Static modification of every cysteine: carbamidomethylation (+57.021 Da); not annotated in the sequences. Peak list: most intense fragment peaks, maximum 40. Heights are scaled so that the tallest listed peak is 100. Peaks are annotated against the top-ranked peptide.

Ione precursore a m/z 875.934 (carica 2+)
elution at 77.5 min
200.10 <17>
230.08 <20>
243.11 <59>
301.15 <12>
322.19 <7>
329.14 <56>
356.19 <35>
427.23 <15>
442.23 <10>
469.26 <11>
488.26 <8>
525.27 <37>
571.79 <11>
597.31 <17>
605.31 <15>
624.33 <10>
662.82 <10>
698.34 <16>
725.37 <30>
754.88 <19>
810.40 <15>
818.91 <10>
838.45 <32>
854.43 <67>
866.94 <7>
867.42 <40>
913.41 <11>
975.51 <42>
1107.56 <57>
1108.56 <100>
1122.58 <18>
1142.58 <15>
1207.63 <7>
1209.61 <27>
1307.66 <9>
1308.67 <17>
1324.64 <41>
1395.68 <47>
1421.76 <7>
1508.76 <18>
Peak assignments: {"b2": 243.11, "y11": 1395.68, "y7": 975.51, "y10": 1324.64, "parent-NH3 2+": 867.42, "b3": 356.19, "y6": 838.45, "y5": 725.37, "y9": 1209.61, "y12 2+": 754.88, "y8": 1122.58, "y12": 1508.76, "y4": 597.31, "y11 2+": 698.34, "y13-NH3 2+": 810.40, "b4": 427.23, "y9 2+": 605.31, "y3": 469.26, "b8": 913.41, "y10 2+": 662.82, "y13 2+": 818.91, "y7 2+": 488.26, "y2": 322.19}
Putative peptide: [+43.0058]-AQLADSFHLQQFFR (almost certain, 99%)
Modified residues: carbamylation on the N-terminus; Molecular formula: C80H115N23O22; Theoretical neutral mass: 1749.8587 Da; Share of listed intensity explained: 54%; Protein match: Spectrin alpha chain, non-erythrocytic 1 (SPTAN1, Q13813); Protein positions: 567-580; Species: Homo sapiens; Measured neutral mass: 1749.853 Da

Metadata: Taxonomy: Homo sapiens. Experimental condition: strain: BT-474; material: cultured breast cancer cells; extract: full proteome, hydrophilic strong anion exchange fractionation; fraction: 8. Digestion was done with trypsin. Fragmentation was carried out by HCD.